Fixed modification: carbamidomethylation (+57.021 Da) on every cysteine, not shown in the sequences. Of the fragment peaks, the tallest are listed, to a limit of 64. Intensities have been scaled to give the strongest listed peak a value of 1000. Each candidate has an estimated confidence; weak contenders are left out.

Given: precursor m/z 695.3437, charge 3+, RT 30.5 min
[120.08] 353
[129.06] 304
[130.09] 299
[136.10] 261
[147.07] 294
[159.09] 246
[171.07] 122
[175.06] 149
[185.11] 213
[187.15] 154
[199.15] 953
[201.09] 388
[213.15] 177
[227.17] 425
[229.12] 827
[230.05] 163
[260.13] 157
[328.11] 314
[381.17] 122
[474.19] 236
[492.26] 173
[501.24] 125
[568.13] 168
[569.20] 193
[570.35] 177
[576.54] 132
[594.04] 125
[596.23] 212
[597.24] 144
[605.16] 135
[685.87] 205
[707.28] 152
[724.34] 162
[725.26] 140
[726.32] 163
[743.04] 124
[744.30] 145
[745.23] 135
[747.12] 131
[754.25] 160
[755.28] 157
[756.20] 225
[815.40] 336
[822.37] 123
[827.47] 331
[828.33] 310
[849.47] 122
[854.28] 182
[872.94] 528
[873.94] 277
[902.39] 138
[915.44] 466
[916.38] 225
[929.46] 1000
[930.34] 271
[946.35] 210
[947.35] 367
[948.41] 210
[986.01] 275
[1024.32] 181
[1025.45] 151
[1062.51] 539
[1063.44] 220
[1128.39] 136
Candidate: ILLDCGWDEKFDANFIK
How sure: 99%
Modifications: only the fixed ones; Elemental formula: C96H142N22O28S; Calculated monoisotopic mass: 2083.0085 Da; Share of listed intensity explained: 34%; Backbone bonds with an ion: 10 of 16; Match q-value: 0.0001; Stretches of unproven order: C5-E9, A13-F15
Matched peaks: Imm-F (120.08), y1-H2O (129.06), y1 (147.07), Imm-W (159.09), a2 (199.15), b2 (227.17), y2 (260.13), y8 2+ (492.26), y6 (707.28), b12 2+ (747.12), y13 2+ (815.40), y7 (854.28), y14 2+ (872.94), y15 2+ (929.46), y16 2+ (986.01)

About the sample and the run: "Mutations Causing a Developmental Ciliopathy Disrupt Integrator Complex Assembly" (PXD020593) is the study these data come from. Organisms in this study: Drosophila melanogaster and Homo sapiens. Sample conditions: strain: S2. The proteins underwent trypsin digestion. The mass spectrometer used for acquisition was Orbitrap Fusion. Fragment m/z values are accurate only to about 0.5.